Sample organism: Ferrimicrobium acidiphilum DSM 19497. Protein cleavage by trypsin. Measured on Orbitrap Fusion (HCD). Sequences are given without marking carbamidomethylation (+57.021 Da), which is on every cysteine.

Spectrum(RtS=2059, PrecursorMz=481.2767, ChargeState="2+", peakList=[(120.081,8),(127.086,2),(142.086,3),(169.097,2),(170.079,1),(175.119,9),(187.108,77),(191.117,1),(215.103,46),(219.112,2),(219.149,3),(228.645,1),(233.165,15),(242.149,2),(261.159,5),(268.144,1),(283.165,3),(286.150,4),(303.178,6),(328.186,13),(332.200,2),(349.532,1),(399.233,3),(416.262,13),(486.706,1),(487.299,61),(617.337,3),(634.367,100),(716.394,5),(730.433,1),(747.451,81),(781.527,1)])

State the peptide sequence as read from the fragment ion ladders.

Converting the precursor at m/z 481.2767 (2+) to neutral mass gives 960.539 Da.

Starting from water plus a proton (19.018), the y series reads from the C-terminus:
y1 175.119: +156.101 = R
y2 303.178: +128.059 = Q
y3 416.262: +113.084 = L/I
y4 487.299: +71.037 = A
y5 634.367: +147.068 = F
y6 747.451: +113.084 = L/I
Step from the final y ion to the whole peptide (MH+): 214.10 = a gap, perhaps D + V

b ions: N-terminus first, starting mass one proton (1.007):
b2 215.103: +214.096 = a gap, perhaps D + V
b3 328.186: +113.083 = L/I

These singly charged ions give only part of the sequence: [214.096]LFALQR. L stands for leucine or isoleucine, which have the same mass.

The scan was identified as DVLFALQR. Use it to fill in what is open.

214.096 Da is DV, whose residues add up to 214.095.
Peptide mass: 960.539 Da (calculated).

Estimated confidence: confident
Fragment ions:
y5: 634.367
y6: 747.451
a2: 187.108
y4: 487.299
b2: 215.103
int LF-CO: 233.165
y3: 416.262
b3: 328.186
y1: 175.119
immonium F: 120.081
y2: 303.178
int LF: 261.159
y2-NH3: 286.150
y5-NH3: 617.337
y3-NH3: 399.233
int LQ: 242.149
int FA: 219.112
int FA-CO: 191.117